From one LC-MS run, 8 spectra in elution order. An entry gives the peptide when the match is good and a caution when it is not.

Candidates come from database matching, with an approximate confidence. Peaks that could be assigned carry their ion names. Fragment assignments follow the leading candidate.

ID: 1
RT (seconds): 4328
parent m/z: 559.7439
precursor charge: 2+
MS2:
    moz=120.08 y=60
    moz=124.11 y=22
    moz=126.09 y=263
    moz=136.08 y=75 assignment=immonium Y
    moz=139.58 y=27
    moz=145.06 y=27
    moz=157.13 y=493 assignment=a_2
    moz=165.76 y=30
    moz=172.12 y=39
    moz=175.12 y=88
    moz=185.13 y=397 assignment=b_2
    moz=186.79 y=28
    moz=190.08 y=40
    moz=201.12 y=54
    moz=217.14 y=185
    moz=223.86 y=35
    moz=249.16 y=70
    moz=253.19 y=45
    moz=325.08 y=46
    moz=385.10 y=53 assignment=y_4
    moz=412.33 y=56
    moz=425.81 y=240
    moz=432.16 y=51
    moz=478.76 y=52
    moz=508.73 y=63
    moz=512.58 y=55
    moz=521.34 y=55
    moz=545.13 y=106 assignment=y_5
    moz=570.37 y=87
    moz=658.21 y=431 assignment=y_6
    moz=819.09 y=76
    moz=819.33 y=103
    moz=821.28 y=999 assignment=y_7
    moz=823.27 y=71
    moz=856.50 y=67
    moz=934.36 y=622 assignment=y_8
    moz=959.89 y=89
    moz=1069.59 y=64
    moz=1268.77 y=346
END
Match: ALLYLC[+57.0215]GGDD, carrying a sodium ion in place of a proton (+21.982 Da) at an undetermined site, 90%

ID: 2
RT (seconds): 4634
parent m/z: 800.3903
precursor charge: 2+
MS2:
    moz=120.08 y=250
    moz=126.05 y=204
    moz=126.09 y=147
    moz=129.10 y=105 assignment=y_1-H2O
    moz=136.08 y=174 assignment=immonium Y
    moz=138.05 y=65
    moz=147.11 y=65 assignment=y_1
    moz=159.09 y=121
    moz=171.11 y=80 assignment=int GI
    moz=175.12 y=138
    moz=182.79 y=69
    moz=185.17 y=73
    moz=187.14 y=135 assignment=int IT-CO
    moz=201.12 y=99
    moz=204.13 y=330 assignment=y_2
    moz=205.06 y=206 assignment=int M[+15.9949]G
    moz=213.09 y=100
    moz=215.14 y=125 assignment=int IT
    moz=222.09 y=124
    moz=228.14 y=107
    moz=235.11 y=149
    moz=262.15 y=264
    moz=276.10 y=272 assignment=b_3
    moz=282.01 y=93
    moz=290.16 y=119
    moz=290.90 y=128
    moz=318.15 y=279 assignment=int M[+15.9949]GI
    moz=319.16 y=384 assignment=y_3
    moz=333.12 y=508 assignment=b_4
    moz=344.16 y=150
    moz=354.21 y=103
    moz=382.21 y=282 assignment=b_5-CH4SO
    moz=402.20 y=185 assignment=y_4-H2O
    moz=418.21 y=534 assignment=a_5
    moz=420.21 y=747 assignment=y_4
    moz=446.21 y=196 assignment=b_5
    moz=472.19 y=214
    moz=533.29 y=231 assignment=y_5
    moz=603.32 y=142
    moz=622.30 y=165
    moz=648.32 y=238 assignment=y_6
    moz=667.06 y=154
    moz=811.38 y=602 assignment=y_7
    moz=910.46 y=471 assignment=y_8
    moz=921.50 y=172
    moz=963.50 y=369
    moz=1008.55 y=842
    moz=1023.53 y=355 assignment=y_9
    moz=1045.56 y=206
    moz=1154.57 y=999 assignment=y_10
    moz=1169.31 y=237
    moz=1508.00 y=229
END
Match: GAM[+15.9949]GIMLVYDITN[+0.9840]GK, 98%

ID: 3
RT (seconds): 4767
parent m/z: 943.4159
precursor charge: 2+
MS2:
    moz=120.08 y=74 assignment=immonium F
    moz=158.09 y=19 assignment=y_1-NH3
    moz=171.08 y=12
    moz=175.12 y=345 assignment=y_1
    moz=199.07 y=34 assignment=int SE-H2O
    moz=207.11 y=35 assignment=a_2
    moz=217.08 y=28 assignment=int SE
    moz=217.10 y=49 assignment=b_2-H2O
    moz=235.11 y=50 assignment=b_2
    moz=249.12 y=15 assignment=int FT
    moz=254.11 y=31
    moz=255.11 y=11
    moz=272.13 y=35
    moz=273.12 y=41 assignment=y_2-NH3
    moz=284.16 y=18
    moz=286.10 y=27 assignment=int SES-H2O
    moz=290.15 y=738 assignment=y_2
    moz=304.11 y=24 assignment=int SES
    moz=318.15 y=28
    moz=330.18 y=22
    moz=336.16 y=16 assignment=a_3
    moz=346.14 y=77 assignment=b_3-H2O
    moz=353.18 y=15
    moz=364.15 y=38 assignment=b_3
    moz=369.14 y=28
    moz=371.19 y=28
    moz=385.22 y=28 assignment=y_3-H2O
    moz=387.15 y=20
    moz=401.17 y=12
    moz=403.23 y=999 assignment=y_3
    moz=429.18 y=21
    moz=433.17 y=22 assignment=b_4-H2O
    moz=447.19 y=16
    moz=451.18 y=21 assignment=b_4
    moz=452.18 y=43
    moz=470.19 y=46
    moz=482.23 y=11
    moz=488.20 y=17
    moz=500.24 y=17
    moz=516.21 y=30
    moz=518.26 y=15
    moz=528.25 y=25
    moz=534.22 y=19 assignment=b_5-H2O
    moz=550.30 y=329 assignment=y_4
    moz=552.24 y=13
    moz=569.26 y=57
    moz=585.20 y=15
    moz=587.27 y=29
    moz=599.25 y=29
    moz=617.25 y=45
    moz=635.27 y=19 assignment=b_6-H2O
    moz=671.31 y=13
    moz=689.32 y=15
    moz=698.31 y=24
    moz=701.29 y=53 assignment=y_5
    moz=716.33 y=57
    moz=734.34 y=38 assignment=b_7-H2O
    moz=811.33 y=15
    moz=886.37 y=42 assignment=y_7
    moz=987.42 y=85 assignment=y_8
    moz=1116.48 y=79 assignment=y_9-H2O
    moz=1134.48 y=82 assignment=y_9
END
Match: FSESTTVFTGQC[+47.9847]FIDR, 90%

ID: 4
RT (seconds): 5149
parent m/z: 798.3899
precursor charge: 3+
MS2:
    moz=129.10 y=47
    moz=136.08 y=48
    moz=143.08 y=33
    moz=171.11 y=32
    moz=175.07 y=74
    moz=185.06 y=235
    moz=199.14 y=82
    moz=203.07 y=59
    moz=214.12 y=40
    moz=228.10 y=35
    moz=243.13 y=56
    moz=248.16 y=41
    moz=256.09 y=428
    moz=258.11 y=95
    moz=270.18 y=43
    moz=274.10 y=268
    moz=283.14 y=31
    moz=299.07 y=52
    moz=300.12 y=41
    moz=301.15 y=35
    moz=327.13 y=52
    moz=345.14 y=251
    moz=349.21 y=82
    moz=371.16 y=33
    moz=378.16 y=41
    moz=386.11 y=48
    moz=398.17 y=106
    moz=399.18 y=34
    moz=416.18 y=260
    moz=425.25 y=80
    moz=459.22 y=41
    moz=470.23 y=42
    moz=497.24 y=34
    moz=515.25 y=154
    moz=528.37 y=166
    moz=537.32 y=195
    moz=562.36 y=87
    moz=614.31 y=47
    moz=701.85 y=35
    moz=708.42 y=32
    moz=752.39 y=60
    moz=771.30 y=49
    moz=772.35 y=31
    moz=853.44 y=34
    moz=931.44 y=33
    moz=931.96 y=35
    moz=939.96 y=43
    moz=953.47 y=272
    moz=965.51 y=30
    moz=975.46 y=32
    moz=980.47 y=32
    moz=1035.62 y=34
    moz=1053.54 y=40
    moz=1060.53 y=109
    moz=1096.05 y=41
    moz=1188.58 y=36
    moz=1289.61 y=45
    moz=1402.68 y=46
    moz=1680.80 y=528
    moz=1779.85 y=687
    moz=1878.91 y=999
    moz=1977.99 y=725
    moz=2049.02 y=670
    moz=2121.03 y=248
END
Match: no peptide assigned

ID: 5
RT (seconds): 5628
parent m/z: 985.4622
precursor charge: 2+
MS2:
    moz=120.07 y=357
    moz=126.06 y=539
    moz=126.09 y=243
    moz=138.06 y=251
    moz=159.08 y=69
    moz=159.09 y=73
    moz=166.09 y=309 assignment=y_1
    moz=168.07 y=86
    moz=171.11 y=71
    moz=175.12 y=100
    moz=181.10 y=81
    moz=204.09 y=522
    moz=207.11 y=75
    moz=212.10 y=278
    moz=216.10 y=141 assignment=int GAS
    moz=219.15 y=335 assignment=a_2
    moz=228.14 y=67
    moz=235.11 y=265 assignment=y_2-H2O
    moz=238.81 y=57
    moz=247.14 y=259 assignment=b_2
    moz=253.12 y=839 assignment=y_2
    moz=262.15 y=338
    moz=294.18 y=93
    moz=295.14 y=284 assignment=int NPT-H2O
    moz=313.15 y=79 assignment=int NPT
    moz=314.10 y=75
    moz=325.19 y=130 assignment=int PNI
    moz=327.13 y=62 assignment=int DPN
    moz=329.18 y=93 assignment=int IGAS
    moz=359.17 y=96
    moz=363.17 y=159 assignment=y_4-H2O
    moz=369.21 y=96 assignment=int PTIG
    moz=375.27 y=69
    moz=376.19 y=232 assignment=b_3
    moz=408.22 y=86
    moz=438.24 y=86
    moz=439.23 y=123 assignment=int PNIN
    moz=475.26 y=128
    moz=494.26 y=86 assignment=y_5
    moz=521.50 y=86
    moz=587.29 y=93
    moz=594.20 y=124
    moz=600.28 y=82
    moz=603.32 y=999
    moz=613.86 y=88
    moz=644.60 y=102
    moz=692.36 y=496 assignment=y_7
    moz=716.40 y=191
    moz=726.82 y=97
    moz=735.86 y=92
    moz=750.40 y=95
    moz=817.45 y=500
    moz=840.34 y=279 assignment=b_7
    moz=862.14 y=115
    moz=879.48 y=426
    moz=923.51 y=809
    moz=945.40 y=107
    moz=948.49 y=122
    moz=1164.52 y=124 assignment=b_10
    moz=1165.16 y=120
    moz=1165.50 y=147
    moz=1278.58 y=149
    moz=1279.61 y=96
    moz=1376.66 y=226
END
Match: FVEDSFDPNINPTIGASF, 90%

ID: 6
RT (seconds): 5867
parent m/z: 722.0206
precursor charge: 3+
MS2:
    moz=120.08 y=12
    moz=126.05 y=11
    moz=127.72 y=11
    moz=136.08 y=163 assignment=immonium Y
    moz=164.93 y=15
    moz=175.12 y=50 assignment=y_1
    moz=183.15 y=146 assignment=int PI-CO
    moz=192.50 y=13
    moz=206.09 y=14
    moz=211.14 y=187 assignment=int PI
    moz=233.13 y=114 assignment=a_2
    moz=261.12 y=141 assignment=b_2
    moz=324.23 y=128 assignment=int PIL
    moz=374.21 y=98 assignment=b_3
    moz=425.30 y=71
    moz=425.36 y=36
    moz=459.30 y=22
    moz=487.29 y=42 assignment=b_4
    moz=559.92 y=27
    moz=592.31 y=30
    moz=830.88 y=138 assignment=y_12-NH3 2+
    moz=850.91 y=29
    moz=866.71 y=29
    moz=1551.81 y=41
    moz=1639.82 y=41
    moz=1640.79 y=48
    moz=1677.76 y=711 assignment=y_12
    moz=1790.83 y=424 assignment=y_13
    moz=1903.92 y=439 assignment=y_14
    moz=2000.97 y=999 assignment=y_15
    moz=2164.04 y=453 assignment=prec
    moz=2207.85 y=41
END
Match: YPILPEY[+79.9663]LQC[+57.0215]VKELYR, 45%; else YPILPEYLQC[+57.0215]VKELY[+79.9663]R, 15%; else another sequence or form, 40%

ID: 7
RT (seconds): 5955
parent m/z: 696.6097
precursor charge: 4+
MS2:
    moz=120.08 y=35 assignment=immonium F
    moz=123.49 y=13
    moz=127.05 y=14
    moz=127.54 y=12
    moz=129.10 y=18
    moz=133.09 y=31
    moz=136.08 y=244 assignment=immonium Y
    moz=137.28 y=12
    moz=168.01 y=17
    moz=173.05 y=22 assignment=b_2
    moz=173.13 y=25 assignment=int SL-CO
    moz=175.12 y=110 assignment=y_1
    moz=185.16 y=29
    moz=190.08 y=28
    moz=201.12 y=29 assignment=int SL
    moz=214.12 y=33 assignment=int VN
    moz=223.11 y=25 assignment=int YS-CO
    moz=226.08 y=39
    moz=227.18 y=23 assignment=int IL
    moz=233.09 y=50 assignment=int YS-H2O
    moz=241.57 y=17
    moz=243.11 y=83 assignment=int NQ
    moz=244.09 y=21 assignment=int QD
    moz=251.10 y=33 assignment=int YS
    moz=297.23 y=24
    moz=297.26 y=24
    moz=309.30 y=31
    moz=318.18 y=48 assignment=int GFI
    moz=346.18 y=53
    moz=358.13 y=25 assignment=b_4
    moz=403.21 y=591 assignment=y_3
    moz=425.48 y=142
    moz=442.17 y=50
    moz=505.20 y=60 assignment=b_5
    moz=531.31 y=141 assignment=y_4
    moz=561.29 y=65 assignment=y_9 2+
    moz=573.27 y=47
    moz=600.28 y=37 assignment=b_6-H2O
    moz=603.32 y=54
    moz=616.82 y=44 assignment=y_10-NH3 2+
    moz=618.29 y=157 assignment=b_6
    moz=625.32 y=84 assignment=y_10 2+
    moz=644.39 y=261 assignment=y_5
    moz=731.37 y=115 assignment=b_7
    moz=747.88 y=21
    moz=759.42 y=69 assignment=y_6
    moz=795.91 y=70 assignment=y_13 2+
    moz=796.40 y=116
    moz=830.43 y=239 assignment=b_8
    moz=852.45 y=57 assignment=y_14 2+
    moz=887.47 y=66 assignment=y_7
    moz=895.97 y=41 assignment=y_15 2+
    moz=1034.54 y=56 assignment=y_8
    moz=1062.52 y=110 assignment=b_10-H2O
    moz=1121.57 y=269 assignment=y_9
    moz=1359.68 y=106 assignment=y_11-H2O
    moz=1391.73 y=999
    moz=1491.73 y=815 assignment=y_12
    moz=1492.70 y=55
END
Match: N[+0.9840]GQGFILVYSLVNQQSFQDIKPMR, 98%

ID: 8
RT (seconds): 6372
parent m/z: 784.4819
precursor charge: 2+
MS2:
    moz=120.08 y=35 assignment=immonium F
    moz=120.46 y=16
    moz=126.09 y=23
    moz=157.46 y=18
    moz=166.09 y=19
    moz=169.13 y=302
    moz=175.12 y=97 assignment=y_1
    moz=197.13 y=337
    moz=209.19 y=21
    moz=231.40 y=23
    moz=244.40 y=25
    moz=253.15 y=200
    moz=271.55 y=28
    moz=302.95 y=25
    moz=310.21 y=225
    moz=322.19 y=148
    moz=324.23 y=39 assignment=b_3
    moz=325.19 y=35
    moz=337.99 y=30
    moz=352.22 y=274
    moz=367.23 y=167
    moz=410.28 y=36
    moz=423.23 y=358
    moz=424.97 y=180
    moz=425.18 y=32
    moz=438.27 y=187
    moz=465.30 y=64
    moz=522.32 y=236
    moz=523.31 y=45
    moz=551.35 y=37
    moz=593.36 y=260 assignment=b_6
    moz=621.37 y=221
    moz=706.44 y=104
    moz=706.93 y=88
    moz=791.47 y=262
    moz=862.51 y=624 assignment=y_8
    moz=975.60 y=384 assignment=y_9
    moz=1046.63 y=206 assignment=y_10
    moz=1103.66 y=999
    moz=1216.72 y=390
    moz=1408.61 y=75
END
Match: LLPPTALVGLITFGR, 85%; else another sequence or form, 15%

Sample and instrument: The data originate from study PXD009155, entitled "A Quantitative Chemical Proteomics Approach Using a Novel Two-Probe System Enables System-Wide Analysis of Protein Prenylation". The study covers Homo sapiens and Mus musculus. The study develops two clickable isoprenoid analogues (YnF and YnGG) to enrich and quantify prenylated proteins in living cells by chemical proteomics. Designs include probe labelling with click chemistry and pull-down, inhibitor treatments such as the farnesyl transferase inhibitor Tipifarnib at several doses, and a Rep-1 knockout disease model for Choroideremia. Protease: trypsin. Spectra from Q Exactive.